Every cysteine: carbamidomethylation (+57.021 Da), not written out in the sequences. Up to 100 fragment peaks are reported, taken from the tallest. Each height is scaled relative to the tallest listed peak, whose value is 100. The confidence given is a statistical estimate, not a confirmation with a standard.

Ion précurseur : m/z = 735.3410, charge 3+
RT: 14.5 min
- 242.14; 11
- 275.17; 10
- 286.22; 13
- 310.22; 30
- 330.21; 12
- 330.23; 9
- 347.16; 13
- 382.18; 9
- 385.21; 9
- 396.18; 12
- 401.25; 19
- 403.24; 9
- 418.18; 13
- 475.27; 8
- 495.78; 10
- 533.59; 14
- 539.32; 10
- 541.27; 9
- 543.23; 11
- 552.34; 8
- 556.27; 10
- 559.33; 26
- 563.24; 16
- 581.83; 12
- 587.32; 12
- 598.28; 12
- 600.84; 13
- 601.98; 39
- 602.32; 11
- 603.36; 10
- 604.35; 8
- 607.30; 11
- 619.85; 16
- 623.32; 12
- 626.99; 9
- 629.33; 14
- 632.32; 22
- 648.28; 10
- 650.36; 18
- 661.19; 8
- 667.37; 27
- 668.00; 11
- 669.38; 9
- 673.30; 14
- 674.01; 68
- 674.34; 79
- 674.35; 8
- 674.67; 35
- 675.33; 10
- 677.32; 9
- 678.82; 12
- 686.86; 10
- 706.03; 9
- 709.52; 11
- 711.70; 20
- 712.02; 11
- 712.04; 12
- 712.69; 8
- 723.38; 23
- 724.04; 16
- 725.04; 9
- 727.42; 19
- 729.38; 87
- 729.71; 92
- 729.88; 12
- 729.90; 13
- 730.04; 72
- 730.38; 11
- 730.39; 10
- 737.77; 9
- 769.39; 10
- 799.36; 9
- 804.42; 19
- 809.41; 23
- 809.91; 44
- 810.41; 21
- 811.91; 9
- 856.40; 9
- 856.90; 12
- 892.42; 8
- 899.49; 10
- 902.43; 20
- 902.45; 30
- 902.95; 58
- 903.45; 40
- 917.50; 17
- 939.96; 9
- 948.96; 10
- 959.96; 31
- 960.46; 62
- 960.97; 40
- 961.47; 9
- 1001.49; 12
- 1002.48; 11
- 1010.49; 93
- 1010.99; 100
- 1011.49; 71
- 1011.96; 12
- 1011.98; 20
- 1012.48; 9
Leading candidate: ALTDWCASHSSAIHDEIYK
Certainty: secure
Modifications: only the fixed ones
Molecular formula: C96H142N26O32S
Precursor mass error: +0.3 ppm
Intensity explained: 23%
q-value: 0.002
Protein match: ISWI one complex protein 3 (IOC3, P43596)
Species: Saccharomyces cerevisiae
Measured neutral mass: 2203.001 Da
Order not fixed by the main ion series: A1-L2, C6-H9, S10-A12, E16-I17, Y18-K19
Ions assigned: b3 (286.22); y2 (310.22); b4 (401.25); y4 (552.34); y10++ (581.83); b5 (587.32); y15+++ (601.98); y11++ or y5-NH3 (650.36); y5 (667.37); y17+++ (674.34); b14++ (769.39); y6 (804.42); y14++ (809.41); y15++ (902.45); y7 (917.50); y16++ (959.96); y17++ (1010.49)

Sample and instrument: Species: Saccharomyces cerevisiae. Experimental condition: strain: BY4741; material: isolated vacuoles; genotype: vps35 deletion; time: stationary phase. Enzyme used for proteolysis: trypsin. Fragment tolerance: 0.5 m/z.